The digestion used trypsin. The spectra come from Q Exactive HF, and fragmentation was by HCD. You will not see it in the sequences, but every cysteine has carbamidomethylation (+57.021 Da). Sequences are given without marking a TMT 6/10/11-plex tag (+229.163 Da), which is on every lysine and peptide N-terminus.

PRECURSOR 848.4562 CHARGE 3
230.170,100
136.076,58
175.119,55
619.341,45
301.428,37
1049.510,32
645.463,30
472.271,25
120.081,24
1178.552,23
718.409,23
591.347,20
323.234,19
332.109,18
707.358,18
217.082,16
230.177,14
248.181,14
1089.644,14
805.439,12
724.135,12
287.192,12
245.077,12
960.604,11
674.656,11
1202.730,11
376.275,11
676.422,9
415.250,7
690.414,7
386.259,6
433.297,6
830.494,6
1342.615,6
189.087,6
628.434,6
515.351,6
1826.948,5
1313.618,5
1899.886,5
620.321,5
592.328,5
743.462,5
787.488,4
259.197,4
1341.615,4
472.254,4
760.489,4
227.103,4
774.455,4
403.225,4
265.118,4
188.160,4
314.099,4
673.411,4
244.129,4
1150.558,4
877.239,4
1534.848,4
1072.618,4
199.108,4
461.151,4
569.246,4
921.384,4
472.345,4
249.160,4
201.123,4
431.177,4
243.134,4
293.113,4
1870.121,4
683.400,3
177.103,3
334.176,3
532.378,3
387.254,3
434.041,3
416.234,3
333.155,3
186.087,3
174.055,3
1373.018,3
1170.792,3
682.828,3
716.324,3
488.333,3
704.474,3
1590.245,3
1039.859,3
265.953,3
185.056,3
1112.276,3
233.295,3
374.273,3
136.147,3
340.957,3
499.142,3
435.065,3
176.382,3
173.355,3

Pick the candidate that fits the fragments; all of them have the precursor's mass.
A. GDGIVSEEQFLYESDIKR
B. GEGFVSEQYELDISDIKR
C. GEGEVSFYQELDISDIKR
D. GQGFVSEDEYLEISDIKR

GQGFVSEDEYLEISDIKR, labeled D.

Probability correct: 99%
Assigned peaks:
| m/z | ion |
|---|---|
| 120.081 | imm. F |
| 136.076 | imm. Y |
| 175.119 | y1 |
| 186.087 | internal QG |
| 189.087 | internal SE-CO |
| 201.123 | internal IS |
| 217.082 | internal SE |
| 230.170 | tag ion |
| 243.134 | internal LE |
| 245.077 | internal ED |
| 259.197 | a1 |
| 265.118 | internal EY-CO |
| 287.192 | b1 |
| 293.113 | internal EY |
| 314.099 | internal SED-H2O |
| 323.234 | y3++ |
| 332.109 | internal SED |
| 333.155 | internal QGF |
| 334.176 | internal FVS |
| 387.254 | a2 |
| 415.250 | b2 |
| 431.177 | internal VSED |
| 461.151 | internal SEDE |
| 472.271 | b3 |
| 515.351 | y2-NH3 |
| 532.378 | y2 |
| 591.347 | a4 |
| 619.341 | b4 |
| 628.434 | y3-NH3 |
| 645.463 | y3 |
| 673.411 | internal SDIK |
| 683.400 | y9++ |
| 690.414 | a5 |
| 718.409 | b5 |
| 743.462 | y4-NH3 |
| 760.489 | y4 |
| 805.439 | b6 |
| 830.494 | y5-NH3 |
| 960.604 | y6 |
| 1049.510 | b8 |
| 1072.618 | y7-NH3 |
| 1089.644 | y7 |
| 1150.558 | a9 |
| 1178.552 | b9 |
| 1202.730 | y8 |
| 1313.618 | a10 |
| 1341.615 | b10 |
| 1342.615 | b10 M+1 |